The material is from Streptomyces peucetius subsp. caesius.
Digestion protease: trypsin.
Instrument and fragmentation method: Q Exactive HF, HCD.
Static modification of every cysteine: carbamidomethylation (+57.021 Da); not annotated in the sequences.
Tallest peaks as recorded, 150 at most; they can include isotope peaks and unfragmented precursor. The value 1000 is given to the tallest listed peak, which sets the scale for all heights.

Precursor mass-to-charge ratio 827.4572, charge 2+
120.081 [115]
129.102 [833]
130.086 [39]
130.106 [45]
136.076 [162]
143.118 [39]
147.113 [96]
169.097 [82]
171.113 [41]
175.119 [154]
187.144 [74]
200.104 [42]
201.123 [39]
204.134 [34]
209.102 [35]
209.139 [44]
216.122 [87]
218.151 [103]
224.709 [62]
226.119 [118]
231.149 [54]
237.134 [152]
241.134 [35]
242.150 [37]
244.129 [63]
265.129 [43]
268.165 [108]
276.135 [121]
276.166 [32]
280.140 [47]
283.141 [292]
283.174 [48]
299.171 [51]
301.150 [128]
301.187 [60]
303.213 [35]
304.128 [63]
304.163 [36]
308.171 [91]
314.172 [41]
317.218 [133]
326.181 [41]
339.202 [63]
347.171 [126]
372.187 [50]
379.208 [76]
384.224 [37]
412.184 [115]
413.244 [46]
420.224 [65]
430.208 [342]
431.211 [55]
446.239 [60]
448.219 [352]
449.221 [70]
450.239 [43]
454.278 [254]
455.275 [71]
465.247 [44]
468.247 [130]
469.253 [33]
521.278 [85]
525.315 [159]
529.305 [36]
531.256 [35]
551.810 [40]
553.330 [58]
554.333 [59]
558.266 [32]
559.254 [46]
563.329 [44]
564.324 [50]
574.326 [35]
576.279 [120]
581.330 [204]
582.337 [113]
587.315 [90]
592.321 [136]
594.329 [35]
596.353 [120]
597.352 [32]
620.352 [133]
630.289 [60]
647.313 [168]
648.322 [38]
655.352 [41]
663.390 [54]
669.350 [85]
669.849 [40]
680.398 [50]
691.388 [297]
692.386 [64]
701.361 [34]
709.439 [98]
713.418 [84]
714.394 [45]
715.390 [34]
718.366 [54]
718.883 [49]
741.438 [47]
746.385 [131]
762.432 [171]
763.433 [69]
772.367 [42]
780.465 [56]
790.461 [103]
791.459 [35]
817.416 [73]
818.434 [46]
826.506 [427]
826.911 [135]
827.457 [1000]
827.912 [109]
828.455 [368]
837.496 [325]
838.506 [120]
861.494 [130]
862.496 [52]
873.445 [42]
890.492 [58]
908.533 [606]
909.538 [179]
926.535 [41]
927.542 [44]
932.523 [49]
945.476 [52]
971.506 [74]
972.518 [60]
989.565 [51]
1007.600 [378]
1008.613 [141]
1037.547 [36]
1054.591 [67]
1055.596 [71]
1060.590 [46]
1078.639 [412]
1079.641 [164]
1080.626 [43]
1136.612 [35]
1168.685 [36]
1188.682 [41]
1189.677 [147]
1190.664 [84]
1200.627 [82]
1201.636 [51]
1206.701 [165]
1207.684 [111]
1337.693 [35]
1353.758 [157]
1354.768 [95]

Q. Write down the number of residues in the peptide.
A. Its length is 17 residues.

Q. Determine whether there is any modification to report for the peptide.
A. No, nothing to report.

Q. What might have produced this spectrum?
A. GDKFQAVAGALAAHVAK
Assignment confidence: secure, 99%

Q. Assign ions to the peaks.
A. 120.081 imm F, 129.102 y1-H2O, 130.086 y1-NH3, 130.106 y1-H2O isotope, 143.118 AV-CO internal, 147.113 y1, 171.113 AV internal, 200.104 QA internal, 201.123 y2-NH3, 209.102 AH internal, 209.139 HV-CO internal, 218.151 y2, 237.134 HV internal, 242.150 AVA internal, 244.129 DK internal, 276.135 FQ internal, 280.140 AAH internal, 283.141 b3-H2O, 299.171 QAV internal, 301.150 b3, 308.171 AHV internal, 317.218 y3, 347.171 FQA internal, 379.208 AAHV internal, 420.224 a4, 430.208 b4-H2O, 431.211 b4-H2O isotope, 446.239 FQAV internal, 448.219 b4, 449.221 b4 isotope, 454.278 y4, 521.278 b11-NH3++, 525.315 y5, 558.266 b5-H2O, 559.254 b5-NH3, 576.279 b5, 596.353 y6, 597.352 y6 isotope, 630.289 b6-NH3, 647.313 b6, 648.322 b6 isotope, 669.350 b14++, 669.849 b14++ isotope, 709.439 y7, 718.883 b15++, 741.438 y15++, 746.385 b7, 780.465 y8, 817.416 b8, 827.457 precursor++, 837.496 y9, 838.506 y9 isotope, 908.533 y10, 909.538 y10 isotope, 945.476 b10, 1007.600 y11, 1078.639 y12, 1079.641 y12 isotope, 1189.677 y13-NH3, 1200.627 b13, 1201.636 b13 isotope, 1206.701 y13, 1337.693 b14, 1353.758 y14, 1354.768 y14 isotope

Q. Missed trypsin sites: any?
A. The count is 1, after K3.

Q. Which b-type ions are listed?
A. b3, b4, b5, b6, b7, b8, b10, b13, b14 and b15.

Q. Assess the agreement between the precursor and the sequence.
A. From the calculated m/z, 827.4572, an error of 0.0 ppm follows.